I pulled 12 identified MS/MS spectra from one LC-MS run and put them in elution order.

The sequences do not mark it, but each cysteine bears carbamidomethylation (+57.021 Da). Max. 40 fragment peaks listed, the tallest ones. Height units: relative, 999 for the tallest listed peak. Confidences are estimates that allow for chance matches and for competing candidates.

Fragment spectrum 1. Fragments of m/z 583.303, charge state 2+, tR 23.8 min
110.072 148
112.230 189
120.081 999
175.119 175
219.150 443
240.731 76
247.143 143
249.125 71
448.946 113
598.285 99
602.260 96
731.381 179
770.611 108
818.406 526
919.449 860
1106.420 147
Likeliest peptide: VFTSGNSQAVR - 90%
Matched intensity: 76%
Cleavages seen: 4 of 10
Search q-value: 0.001
Peak assignments: 175.119 -> y1; 731.381 -> y7; 818.406 -> y8; 919.449 -> y9; 247.143 -> b2; 219.150 -> a2; 120.081 -> Imm-F

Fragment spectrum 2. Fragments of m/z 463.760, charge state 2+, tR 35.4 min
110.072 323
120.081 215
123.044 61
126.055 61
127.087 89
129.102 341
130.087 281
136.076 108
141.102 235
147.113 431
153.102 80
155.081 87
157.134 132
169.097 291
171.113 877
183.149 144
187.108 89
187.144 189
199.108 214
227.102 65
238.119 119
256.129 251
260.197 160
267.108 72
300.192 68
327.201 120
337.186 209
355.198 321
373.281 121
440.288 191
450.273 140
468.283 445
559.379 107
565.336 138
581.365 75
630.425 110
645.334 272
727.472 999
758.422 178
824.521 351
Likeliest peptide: APIGTGPWK - 90%
Matched intensity: 23%
Cleavages seen: 3 of 8
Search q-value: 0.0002
Peak assignments: 147.113 -> y1; 645.334 -> y6; 758.422 -> y7; 169.097 -> b2; 129.102 -> y1-H2O; 130.087 -> y1-NH3; 141.102 -> a2
Probable co-eluting peptide: TPPASVLIK, 2+, precursor 463.29. Ions: 199.108 -> b2; 260.197 -> y2; 373.281 -> y3; 559.379 -> y5; 727.472 -> y7; 824.521 -> y8

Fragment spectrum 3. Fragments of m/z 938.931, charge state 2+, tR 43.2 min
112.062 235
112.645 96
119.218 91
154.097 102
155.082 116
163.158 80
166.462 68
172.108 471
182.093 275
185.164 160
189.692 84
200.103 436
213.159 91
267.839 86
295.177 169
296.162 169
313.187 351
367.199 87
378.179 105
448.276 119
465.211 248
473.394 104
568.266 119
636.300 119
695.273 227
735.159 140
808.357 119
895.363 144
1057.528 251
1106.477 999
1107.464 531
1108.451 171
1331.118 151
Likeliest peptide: QAIANSWPNSLDDSCAK - 90%
Matched intensity: 51%
Cleavages seen: 6 of 16
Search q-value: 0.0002
Peak assignments: 378.179 -> y3; 465.211 -> y4; 808.357 -> y7; 1106.477 -> y10; 200.103 -> b2; 313.187 -> b3; 182.093 -> b2-H2O; 295.177 -> b3-H2O; 296.162 -> b3-NH3; 367.199 -> b4-NH3; 172.108 -> a2

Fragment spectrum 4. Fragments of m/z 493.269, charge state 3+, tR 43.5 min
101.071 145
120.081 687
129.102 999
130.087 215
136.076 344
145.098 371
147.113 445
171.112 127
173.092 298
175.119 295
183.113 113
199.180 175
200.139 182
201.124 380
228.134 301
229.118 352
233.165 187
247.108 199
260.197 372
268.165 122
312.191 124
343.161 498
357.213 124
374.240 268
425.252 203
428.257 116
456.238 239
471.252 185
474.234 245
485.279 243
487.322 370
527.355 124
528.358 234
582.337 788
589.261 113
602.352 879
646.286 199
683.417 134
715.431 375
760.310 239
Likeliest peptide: EYKADGVIDLNLK - 99%
Matched intensity: 45%
Cleavages seen: 6 of 12
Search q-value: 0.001
Peak assignments: 147.113 -> y1; 260.197 -> y2; 374.240 -> y3; 487.322 -> y4; 602.352 -> y5; 715.431 -> y6; 129.102 -> y1-H2O; 130.087 -> y1-NH3; 357.213 -> y3-NH3; 474.234 -> b4-H2O; 589.261 -> b5-H2O; 646.286 -> b6-H2O; 343.161 -> internal DLN; 136.076 -> Imm-Y

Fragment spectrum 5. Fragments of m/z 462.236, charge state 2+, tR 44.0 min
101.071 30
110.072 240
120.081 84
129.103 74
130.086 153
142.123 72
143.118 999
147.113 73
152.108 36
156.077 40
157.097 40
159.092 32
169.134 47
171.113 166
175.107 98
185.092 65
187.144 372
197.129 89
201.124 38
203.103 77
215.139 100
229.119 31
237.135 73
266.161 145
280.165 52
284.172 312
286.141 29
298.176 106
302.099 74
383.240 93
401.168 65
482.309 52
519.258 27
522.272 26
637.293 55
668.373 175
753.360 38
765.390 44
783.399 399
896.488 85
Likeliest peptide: GISFWGEK - 90%
Matched intensity: 34%
Cleavages seen: 3 of 7
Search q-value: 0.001
Peak assignments: 147.113 -> y1; 519.258 -> y4; 753.360 -> y6; 171.113 -> b2; 129.103 -> y1-H2O; 130.086 -> y1-NH3; 143.118 -> a2; 120.081 -> Imm-F; 159.092 -> Imm-W
Probable co-eluting peptide: GILTTIDGEVVHK, 3+, precursor 461.26. Ions: 284.172 -> y2; 383.240 -> y3; 482.309 -> y4; 668.373 -> y6; 783.399 -> y7; 896.488 -> y8

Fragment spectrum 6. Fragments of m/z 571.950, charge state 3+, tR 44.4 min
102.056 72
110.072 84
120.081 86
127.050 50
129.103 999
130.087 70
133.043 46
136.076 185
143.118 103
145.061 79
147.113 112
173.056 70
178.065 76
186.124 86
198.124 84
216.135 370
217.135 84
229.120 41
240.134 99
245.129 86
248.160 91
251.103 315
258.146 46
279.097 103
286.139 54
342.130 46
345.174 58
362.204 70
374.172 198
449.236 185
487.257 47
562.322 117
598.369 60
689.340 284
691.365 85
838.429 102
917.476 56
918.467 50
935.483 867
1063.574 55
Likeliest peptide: DGIDYSKPFEISNTK - 99%
Matched intensity: 84%
Cleavages seen: 11 of 14
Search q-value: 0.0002
Peak assignments: 147.113 -> y1; 248.160 -> y2; 362.204 -> y3; 449.236 -> y4; 562.322 -> y5; 691.365 -> y6; 838.429 -> y7; 935.483 -> y8; 1063.574 -> y9; 173.056 -> b2; 286.139 -> b3; 129.103 -> y1-H2O; 130.087 -> y1-NH3; 345.174 -> y3-NH3; 917.476 -> y8-H2O; 918.467 -> y8-NH3; 145.061 -> a2; 258.146 -> a3; 198.124 -> internal SK-H2O; 216.135 -> internal SK; 217.135 -> internal PF-CO; 229.120 -> internal ID; 245.129 -> internal PF; 251.103 -> internal YS; 279.097 -> internal DY; 374.172 -> internal PFE; 487.257 -> internal PFEI; 102.056 -> Imm-E; 120.081 -> Imm-F; 136.076 -> Imm-Y

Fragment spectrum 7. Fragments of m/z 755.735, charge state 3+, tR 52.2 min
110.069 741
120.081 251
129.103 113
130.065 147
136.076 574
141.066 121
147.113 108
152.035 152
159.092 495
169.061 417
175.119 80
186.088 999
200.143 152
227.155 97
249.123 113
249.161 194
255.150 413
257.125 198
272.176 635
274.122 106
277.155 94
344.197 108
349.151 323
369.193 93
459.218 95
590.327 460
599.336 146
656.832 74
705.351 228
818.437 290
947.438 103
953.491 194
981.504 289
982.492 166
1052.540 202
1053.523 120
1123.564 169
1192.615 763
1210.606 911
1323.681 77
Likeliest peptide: GQYLITFIHPAAPVNHEMVK - 90%
Matched intensity: 38%
Cleavages seen: 5 of 19
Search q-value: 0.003
Peak assignments: 147.113 -> y1; 953.491 -> y8; 1192.615 -> y11; 186.088 -> b2; 349.151 -> b3; 129.103 -> y1-H2O; 656.832 -> y12-NH3²⁺; 169.061 -> b2-NH3; 249.123 -> internal TF; 249.161 -> internal YL-CO; 277.155 -> internal YL; 120.081 -> Imm-F; 136.076 -> Imm-Y
Probable co-eluting peptide: WLSAAYIDASTGVR, 2+, precursor 755.39. Ions: 175.119 -> y1; 590.327 -> y6; 705.351 -> y7; 818.437 -> y8; 981.504 -> y9; 1052.540 -> y10; 1210.606 -> y12

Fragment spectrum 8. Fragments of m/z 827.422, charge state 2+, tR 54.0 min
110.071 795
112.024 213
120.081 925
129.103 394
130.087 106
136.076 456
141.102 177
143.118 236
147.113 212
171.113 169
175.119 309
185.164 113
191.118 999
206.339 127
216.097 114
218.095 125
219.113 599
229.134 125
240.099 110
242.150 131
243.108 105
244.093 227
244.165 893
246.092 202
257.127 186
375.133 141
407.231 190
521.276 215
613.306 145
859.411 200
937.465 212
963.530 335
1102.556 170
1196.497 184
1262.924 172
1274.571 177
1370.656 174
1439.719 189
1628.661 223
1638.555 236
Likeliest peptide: AFENMVGIATVNYPK - 90%
Matched intensity: 58%
Cleavages seen: 5 of 14
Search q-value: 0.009
Peak assignments: 147.113 -> y1; 244.165 -> y2; 407.231 -> y3; 521.276 -> y4; 219.113 -> b2; 129.103 -> y1-H2O; 130.087 -> y1-NH3; 191.118 -> a2; 143.118 -> internal GI-CO; 171.113 -> internal GI; 216.097 -> internal EN-CO; 218.095 -> internal NM-CO; 242.150 -> internal GIA; 244.093 -> internal EN; 246.092 -> internal NM; 375.133 -> internal ENM; 120.081 -> Imm-F; 136.076 -> Imm-Y

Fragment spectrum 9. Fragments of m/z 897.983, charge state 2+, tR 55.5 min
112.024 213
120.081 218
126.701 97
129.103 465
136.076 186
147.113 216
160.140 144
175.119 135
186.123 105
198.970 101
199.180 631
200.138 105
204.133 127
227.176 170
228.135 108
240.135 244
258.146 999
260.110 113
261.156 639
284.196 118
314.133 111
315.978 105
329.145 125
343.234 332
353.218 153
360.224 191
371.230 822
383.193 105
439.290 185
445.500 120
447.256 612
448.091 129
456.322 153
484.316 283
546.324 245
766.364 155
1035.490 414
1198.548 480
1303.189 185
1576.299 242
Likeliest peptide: ILSGLLYSDTADVSVGGK - 99%
Matched intensity: 72%
Cleavages seen: 11 of 17
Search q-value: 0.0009
Peak assignments: 147.113 -> y1; 204.133 -> y2; 261.156 -> y3; 360.224 -> y4; 447.256 -> y5; 546.324 -> y6; 1035.490 -> y11; 1198.548 -> y12; 227.176 -> b2; 371.230 -> b4; 484.316 -> b5; 129.103 -> y1-H2O; 186.123 -> y2-H2O; 353.218 -> b4-H2O; 199.180 -> a2; 343.234 -> a4; 240.135 -> internal LSG-H2O; 258.146 -> internal LSG; 284.196 -> internal GLL; 136.076 -> Imm-Y

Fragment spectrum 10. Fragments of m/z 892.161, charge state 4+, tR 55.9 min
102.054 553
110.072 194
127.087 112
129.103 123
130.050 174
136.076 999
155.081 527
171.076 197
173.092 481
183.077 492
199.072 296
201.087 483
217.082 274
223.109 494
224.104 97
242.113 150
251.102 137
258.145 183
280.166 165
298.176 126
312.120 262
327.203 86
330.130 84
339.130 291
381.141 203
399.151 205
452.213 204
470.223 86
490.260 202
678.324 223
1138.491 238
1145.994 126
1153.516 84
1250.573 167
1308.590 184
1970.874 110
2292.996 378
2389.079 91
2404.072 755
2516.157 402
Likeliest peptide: EAESYDGPSIIIAYSHCINHGINMTNGMTNQK - 90%
Matched intensity: 78%
Cleavages seen: 8 of 31
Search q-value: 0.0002
Peak assignments: 490.260 -> y4; 678.324 -> y6; 1138.491 -> y10; 1308.590 -> y12; 1145.994 -> y20²⁺; 2404.072 -> y21; 201.087 -> b2; 330.130 -> b3; 129.103 -> y1-H2O; 258.145 -> y2-NH3; 1250.573 -> y22-NH3²⁺; 183.077 -> b2-H2O; 312.120 -> b3-H2O; 399.151 -> b4-H2O; 102.054 -> a1; 173.092 -> a2; 127.087 -> internal GP-CO; 155.081 -> internal GP; 199.072 -> internal ES-H2O; 217.082 -> internal ES; 223.109 -> internal SY-CO; 224.104 -> internal GPS-H2O; 242.113 -> internal GPS; 251.102 -> internal SY; 280.166 -> internal PSI-H2O; 298.176 -> internal PSI; 110.072 -> Imm-H; 136.076 -> Imm-Y

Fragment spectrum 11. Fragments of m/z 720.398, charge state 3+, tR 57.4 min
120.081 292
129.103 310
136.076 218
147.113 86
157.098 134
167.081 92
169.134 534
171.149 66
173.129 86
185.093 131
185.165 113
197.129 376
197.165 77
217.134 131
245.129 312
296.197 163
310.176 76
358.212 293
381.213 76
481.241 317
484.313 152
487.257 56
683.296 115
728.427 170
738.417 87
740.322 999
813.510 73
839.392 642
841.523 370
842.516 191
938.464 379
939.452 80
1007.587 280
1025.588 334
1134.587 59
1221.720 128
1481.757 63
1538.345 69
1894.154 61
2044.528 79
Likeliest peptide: KILEPFLPSPVVVGSDGNYK - 99%
Matched intensity: 87%
Cleavages seen: 11 of 19
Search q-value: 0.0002
Peak assignments: 147.113 -> y1; 310.176 -> y2; 481.241 -> y4; 683.296 -> y6; 740.322 -> y7; 839.392 -> y8; 938.464 -> y9; 1134.587 -> y11; 484.313 -> b4; 728.427 -> b6; 841.523 -> b7; 1025.588 -> b9; 1221.720 -> b11; 129.103 -> y1-H2O; 169.134 -> b3-H2O²⁺; 1007.587 -> b9-H2O; 157.098 -> internal VG; 167.081 -> internal PS-H2O; 185.093 -> internal PS; 197.129 -> internal PV; 217.134 -> internal PF-CO; 245.129 -> internal PF; 296.197 -> internal PVV; 358.212 -> internal PFL; 381.213 -> internal PSPV; 487.257 -> internal LEPF; 120.081 -> Imm-F; 136.076 -> Imm-Y

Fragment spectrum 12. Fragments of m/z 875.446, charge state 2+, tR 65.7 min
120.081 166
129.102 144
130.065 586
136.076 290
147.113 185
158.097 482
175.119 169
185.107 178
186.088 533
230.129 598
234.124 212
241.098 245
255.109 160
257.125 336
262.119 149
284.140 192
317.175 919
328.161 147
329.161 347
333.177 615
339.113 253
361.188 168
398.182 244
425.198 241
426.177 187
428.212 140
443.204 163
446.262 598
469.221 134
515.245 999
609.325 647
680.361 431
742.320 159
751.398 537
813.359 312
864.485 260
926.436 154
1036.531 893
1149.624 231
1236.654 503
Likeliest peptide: WAANASLGDIAAYLGEK - 99%
Matched intensity: 57%
Cleavages seen: 12 of 16
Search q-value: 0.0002
Peak assignments: 147.113 -> y1; 333.177 -> y3; 446.262 -> y4; 609.325 -> y5; 680.361 -> y6; 751.398 -> y7; 864.485 -> y8; 1036.531 -> y10; 1149.624 -> y11; 1236.654 -> y12; 329.161 -> b3; 443.204 -> b4; 129.102 -> y1-H2O; 425.198 -> b4-H2O; 426.177 -> b4-NH3; 230.129 -> a2; 186.088 -> internal AN; 257.125 -> internal AAN; 328.161 -> internal AANA; 136.076 -> Imm-Y

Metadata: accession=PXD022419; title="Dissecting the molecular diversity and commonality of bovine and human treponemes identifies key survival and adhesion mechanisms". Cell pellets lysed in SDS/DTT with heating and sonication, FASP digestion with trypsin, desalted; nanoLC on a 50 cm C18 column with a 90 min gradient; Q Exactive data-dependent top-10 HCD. Proteins were digested with trypsin. For these measurements the instrument was Q Exactive.